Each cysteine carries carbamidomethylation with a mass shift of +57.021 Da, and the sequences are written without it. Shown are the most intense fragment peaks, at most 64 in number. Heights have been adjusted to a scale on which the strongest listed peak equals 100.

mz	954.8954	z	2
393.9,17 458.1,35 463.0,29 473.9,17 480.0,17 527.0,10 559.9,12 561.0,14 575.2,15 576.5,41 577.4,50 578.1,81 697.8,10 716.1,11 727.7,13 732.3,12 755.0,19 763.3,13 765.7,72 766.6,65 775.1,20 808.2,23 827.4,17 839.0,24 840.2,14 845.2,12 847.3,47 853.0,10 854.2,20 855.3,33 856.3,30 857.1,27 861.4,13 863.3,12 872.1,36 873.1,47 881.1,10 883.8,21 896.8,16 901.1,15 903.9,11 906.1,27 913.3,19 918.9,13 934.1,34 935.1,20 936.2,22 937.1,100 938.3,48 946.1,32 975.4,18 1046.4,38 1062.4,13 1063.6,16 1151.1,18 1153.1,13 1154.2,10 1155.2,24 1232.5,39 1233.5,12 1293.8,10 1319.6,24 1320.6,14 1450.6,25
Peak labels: 847.3 is y7 | 1232.5 is y11 | 1046.4 is y9 | 855.3 is y15^2 | 946.1 is precursor-H2O^2 | 1450.6 is y13 | 1319.6 is y12 | 975.4 is y8 | 1320.6 is y12 isotope | 1062.4 is b10 | 732.3 is y6 | 1233.5 is y11 isotope | 863.3 is b8
Peptide: SLEEMSGEAQDNEDQAR (prob. 99%)
Mods: none | Elemental formula: C73H117N23O35S | Cleavages seen: 8 of 16 | Residues the ladder does not order: S1-L2, G7-E8, N12-R17

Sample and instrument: Proteins were cut into peptides with trypsin. Fragmentation technique: CID. Fragment tolerance: 0.5 m/z.